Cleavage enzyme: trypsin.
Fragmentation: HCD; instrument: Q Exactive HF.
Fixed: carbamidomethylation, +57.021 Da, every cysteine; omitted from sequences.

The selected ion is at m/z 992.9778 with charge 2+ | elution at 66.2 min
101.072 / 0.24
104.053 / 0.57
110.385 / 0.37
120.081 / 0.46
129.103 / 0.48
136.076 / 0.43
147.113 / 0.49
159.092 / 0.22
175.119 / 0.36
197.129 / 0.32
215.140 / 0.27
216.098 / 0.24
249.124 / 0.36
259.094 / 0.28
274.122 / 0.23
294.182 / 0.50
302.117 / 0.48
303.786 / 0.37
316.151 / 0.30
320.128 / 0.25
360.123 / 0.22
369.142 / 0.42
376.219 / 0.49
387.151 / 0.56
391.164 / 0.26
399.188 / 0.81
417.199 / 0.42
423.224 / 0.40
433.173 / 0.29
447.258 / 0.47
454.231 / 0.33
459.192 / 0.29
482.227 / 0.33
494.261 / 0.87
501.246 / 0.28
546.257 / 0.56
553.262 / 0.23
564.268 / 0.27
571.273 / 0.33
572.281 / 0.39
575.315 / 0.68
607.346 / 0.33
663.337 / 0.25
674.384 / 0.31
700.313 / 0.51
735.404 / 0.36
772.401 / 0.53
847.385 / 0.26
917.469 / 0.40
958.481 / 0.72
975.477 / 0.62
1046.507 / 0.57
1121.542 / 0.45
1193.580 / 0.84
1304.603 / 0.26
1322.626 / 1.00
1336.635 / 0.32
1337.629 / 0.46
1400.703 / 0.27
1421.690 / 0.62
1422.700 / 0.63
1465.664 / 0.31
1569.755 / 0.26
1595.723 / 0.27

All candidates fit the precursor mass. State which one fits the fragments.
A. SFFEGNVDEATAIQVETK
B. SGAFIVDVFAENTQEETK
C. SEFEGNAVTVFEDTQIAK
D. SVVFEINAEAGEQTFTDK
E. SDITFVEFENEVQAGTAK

E (SDITFVEFENEVQAGTAK). Matched ions (b and y): 1 for A, 3 for B, 1 for C, 1 for D and 14 for E.

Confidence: secure
Matched peaks:
147.113,y1
376.219,y4
447.258,y5
575.315,y6
674.384,y7
917.469,y9
1046.507,y10
1193.580,y11
1322.626,y12
1421.690,y13
316.151,b3
417.199,b4
564.268,b5
663.337,b6
129.103,y1-H2O
1304.603,y12-H2O
399.188,b4-H2O
546.257,b5-H2O
391.164,internal FEN
101.072,immonium Q
120.081,immonium F
1422.700,y13 isotope